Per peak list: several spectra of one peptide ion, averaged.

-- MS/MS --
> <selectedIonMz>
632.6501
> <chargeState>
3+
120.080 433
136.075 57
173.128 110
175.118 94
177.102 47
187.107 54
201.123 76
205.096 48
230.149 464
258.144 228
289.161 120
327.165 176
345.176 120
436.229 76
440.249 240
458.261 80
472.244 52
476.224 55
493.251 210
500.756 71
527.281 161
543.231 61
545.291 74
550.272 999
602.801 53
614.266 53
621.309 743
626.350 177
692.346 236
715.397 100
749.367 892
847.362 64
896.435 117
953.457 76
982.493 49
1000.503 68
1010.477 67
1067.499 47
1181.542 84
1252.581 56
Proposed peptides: {"SISISVAGGGGGFGAAGGFGGRG": "80%", "SISISVAGGGGGGFAAGGFGGRG": "5%"}
These differ by one swap of neighbours.
Peaks accounted for, taking the likeliest candidate:
289.16 y3
493.25 y5
550.27 y6
749.37 y9
953.46 y11
1010.48 y12
1067.50 y13
1181.54 y15
201.12 b2
715.40 b8
476.22 y5-NH3
896.44 y22-NH3++
173.13 a2
177.10 internal GF-CO
187.11 internal SV
205.10 internal GF
258.14 internal SVA
120.08 imm(F)

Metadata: The material is from Homo sapiens. The fragmentation method was HCD.